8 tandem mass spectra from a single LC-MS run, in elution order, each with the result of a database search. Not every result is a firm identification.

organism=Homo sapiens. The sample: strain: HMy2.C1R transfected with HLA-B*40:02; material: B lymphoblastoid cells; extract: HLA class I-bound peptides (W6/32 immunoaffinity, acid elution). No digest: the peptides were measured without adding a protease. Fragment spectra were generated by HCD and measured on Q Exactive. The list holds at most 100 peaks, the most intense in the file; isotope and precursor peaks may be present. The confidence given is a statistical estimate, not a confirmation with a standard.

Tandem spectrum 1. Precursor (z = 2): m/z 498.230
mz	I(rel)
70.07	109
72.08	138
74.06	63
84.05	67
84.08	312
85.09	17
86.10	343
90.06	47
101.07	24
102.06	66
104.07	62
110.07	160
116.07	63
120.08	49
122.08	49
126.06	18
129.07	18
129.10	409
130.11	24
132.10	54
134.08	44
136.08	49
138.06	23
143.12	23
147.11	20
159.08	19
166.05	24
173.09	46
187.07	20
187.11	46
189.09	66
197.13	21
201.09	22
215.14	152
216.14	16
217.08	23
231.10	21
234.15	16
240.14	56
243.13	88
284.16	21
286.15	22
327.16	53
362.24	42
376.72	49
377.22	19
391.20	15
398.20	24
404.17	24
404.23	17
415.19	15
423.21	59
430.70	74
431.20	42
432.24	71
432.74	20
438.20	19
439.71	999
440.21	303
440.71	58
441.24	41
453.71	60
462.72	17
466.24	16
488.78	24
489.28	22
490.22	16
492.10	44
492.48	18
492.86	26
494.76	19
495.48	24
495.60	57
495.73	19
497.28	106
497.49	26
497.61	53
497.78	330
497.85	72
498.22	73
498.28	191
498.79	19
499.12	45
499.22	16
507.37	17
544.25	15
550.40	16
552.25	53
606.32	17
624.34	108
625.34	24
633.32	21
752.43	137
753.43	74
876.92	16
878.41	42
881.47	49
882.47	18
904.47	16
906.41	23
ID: unknown

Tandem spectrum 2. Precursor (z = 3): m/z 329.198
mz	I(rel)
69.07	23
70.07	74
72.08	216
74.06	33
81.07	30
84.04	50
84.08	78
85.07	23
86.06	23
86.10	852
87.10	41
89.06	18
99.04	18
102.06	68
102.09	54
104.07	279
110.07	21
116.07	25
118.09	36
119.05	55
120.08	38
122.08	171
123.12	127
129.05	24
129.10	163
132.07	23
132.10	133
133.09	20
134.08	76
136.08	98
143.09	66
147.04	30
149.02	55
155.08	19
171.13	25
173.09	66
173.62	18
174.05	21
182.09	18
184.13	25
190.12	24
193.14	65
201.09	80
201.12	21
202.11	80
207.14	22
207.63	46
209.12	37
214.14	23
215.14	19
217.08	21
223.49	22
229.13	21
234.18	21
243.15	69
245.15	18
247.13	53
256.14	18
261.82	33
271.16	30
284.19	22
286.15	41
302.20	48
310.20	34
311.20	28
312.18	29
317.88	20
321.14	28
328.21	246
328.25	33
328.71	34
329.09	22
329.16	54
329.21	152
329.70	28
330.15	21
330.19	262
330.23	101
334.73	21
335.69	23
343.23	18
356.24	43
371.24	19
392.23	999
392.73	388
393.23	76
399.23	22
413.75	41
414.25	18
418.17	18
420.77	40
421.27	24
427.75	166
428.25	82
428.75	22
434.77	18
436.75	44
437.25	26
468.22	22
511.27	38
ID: not identified

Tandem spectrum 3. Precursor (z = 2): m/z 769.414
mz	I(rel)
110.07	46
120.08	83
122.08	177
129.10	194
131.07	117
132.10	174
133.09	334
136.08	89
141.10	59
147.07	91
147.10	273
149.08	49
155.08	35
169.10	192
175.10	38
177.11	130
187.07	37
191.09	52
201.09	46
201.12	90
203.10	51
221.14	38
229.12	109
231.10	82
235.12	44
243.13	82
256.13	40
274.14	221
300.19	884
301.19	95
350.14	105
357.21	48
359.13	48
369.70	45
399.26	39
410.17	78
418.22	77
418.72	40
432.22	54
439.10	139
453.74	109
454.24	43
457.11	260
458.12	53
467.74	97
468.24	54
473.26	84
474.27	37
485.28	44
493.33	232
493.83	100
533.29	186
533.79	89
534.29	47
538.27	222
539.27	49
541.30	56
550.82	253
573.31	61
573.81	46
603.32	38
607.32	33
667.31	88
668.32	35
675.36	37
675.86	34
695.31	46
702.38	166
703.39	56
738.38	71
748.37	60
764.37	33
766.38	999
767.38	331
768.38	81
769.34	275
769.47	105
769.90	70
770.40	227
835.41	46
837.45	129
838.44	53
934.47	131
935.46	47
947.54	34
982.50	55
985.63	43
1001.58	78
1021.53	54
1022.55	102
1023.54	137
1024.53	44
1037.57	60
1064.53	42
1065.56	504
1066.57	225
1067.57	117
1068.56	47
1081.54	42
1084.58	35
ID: no reliable match

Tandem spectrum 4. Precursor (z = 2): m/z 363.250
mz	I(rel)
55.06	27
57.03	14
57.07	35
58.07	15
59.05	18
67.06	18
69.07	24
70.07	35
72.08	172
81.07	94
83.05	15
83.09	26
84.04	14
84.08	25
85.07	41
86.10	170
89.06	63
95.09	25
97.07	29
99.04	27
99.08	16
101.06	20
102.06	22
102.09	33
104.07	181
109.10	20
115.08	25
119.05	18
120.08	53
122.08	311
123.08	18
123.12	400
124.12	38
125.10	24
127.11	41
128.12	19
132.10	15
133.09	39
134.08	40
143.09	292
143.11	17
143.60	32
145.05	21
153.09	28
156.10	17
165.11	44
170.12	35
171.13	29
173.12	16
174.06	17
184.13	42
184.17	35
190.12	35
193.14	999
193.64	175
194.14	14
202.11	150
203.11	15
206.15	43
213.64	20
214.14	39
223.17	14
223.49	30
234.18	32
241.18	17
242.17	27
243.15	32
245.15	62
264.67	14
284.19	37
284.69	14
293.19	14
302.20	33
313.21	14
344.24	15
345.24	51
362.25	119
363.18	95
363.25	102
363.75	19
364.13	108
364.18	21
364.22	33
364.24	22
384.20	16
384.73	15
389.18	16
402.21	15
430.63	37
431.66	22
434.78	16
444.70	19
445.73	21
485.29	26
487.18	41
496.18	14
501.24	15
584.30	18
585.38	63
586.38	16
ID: unidentified

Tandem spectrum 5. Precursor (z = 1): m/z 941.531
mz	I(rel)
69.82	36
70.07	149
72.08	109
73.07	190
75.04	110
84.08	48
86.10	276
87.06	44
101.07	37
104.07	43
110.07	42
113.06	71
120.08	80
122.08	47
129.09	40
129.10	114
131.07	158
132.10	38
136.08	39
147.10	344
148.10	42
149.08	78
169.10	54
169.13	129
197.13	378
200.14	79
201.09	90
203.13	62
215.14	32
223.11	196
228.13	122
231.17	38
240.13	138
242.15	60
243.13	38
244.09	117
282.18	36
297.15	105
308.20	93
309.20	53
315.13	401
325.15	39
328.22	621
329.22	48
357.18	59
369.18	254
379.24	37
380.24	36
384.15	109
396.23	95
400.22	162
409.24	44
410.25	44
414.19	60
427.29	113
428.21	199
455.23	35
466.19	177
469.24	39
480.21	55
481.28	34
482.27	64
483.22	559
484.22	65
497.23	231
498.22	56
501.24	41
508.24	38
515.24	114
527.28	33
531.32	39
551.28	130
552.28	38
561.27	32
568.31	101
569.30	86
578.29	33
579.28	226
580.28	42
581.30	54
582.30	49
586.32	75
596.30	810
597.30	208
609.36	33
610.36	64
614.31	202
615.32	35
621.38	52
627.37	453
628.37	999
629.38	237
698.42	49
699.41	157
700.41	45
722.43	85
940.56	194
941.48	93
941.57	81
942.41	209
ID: AENLSVPVI
Reliability: 95%
Fragment ions:
ion	m/z
immonium P	70.07
immonium V	72.08
immonium L/I	86.10
immonium N	87.06
y1	132.10
b2	201.09
y2	231.17
b3	315.13
y3	328.22
y3 13C	329.22
int(ENL)	357.18
a4	400.22
y4	427.29
b4	428.21
b5-H2O	497.23
b5-NH3	498.22
b5	515.24
a6	586.32
b6-H2O	596.30
b6	614.31
b6 13C	615.32

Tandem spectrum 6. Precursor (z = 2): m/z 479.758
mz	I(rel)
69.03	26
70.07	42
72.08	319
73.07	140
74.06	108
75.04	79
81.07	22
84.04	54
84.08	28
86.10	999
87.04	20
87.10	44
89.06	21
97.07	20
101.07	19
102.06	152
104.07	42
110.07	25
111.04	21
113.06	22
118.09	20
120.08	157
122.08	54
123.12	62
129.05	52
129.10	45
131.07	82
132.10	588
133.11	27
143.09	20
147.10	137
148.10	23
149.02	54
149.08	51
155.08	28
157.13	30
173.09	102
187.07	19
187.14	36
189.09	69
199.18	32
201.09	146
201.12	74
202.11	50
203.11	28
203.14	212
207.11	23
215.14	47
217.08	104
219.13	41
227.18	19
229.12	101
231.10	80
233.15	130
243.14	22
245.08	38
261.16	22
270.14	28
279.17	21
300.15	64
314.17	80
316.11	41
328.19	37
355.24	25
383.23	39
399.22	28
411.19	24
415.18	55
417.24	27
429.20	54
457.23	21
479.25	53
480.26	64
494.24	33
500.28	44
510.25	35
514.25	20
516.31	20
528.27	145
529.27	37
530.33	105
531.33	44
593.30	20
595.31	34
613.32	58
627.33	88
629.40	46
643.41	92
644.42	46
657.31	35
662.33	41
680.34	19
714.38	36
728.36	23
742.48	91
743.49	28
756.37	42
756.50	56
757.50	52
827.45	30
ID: VEADLVEAL
Reliability: 90%
Fragment ions:
ion	m/z
immonium V	72.08
immonium E-H2O	84.04
immonium L/I	86.10
immonium L/I 13C	87.10
immonium E	102.06
y1	132.10
y1 13C	133.11
int(EA-CO)	173.09
int(AD)	187.07
int(EA)	201.09
a2	201.12
y2	203.14
b2	229.12
b3	300.15
y3-H2O	314.17
int(EAD)	316.11
int(DLV)	328.19
int(ADLV)	399.22
b4	415.18
int(EADL)	429.20
int(DLVE)	457.23
b5-H2O	510.25
b5	528.27
b5 13C	529.27
b6	627.33
b7	756.37

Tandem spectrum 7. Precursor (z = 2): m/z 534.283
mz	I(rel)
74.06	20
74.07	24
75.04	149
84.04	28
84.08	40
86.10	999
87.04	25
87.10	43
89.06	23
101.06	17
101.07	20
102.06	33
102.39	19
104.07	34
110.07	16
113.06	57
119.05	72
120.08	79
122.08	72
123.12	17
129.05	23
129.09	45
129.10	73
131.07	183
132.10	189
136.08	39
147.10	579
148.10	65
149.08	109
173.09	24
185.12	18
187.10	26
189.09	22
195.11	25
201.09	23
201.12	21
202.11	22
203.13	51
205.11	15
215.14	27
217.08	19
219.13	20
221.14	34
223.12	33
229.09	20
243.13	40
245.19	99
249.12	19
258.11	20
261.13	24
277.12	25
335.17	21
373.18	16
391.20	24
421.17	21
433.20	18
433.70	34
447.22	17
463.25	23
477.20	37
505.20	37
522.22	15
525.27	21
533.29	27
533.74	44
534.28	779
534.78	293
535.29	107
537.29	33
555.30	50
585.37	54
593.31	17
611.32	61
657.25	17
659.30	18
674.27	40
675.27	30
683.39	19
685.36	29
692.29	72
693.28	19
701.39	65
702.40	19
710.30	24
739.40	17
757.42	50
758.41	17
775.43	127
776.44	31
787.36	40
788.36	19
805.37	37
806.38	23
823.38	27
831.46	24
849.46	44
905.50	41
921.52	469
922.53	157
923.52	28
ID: QEYTSTLLL
Reliability: 80%
Alternative assignments: something else (confidence 20%)
Fragment ions:
ion	m/z
immonium T	74.06
immonium E-H2O	84.04
immonium L/I	86.10
immonium L/I 13C	87.10
a1	101.07
immonium E	102.06
y1	132.10
immonium Y	136.08
y2	245.19
b2	258.11
b3	421.17
b4-NH3	505.20
b4	522.22
b6-H2O	692.29
b6	710.30
b7-H2O	805.37
b7-H2O 13C	806.38
b7	823.38

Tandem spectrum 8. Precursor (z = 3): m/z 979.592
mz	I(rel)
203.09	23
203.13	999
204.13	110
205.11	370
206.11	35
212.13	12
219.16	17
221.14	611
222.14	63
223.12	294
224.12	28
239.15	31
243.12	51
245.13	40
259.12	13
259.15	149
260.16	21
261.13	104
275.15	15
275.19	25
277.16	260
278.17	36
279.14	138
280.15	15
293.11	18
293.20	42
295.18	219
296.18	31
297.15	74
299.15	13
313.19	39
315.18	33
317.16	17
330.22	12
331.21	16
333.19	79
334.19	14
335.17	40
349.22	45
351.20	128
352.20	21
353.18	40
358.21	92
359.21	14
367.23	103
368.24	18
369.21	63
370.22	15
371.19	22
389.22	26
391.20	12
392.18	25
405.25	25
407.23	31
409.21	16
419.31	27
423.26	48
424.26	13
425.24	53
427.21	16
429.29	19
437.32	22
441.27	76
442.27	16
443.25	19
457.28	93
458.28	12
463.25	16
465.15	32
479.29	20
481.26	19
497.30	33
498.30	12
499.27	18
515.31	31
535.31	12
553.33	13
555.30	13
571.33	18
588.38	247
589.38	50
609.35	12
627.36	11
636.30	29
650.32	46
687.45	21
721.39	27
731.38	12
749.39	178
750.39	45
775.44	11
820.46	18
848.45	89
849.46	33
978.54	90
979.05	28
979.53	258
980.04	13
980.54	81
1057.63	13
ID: no confident match